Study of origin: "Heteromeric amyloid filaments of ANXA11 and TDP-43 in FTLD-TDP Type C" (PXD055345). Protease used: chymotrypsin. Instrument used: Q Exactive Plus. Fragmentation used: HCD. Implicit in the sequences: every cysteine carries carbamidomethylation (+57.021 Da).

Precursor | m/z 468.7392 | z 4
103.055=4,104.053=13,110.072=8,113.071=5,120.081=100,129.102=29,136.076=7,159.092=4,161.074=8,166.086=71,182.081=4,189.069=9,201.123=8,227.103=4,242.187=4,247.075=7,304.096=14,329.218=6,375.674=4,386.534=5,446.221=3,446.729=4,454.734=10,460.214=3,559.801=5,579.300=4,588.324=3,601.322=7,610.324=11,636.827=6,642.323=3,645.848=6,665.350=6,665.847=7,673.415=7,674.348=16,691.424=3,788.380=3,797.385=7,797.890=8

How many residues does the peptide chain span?
Residue count: 17.

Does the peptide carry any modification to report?
No, none to report.

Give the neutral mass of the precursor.
1870.928 Da [(m/z − 1.00728) × 4].

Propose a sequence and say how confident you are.
KLSPKHPESNTAGMDIF
Match confidence: confident

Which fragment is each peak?
m/z 104.053: immonium M
m/z 110.072: immonium H
m/z 120.081: immonium F
m/z 161.074: GM-CO internal
m/z 166.086: y1
m/z 189.069: GM internal
m/z 201.123: LS internal
m/z 227.103: PE internal
m/z 242.187: b2
m/z 247.075: MD internal
m/z 304.096: GMD internal
m/z 329.218: b3
m/z 559.801: b10^2
m/z 601.322: b11-H2O^2
m/z 610.324: b11^2
m/z 645.848: b12^2
m/z 665.350: b13-H2O^2
m/z 665.847: b13-NH3^2
m/z 673.415: b6-H2O
m/z 674.348: b13^2
m/z 691.424: b6
m/z 788.380: b15-H2O^2
m/z 797.385: b15^2
m/z 797.890: b15^2+i